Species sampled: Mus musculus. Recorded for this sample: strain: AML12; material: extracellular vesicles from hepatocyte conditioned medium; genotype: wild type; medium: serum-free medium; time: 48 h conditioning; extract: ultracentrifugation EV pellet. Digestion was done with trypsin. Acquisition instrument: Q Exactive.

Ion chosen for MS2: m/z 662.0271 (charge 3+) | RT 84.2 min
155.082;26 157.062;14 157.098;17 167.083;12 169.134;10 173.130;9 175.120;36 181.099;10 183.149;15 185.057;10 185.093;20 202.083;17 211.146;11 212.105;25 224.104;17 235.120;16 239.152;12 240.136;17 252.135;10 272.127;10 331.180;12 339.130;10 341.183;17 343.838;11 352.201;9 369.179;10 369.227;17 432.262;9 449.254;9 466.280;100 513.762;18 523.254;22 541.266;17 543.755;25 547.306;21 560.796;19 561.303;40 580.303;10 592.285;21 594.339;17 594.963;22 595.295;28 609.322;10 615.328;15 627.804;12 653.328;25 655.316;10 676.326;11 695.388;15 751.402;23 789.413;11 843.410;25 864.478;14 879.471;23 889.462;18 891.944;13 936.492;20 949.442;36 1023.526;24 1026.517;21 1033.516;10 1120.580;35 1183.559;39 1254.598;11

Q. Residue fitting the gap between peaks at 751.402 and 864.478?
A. The gap comes to 113.076. The residue that fits is leucine or isoleucine (L/I), residue mass 113.084.

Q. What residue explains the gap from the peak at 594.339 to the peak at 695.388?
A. That is a gap of 101.049, so it matches threonine (T) (residue mass 101.048).

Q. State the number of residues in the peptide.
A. 20 residues.

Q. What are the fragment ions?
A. y1 = 175.120 | y3 = 369.227 | y4 = 466.280 | y5 = 594.339 | y6 = 695.388 | y8 = 879.471 | y9 = 936.492 | y10 = 1023.526 | y11 = 1120.580 | y11++ = 560.796 | b2 = 185.093 | b3 = 272.127 | b4 = 369.179 | b6 = 541.266 | b8 = 751.402 | b9 = 864.478 | y3-NH3 = 352.201 | y4-NH3 = 449.254 | b2-H2O = 167.083 | b6-H2O = 523.254 | a2 = 157.098 | a4 = 341.183

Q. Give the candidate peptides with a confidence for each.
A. SPSPTAPILPSGPSTQPPPR
ID confidence: 0.99

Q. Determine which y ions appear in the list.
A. y1, y3, y4, y5, y6, y8, y9, y10 and y11.

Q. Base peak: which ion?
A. The signal at m/z 466.280 is annotated y4: the last 4 residues (PPPR), charge 1+.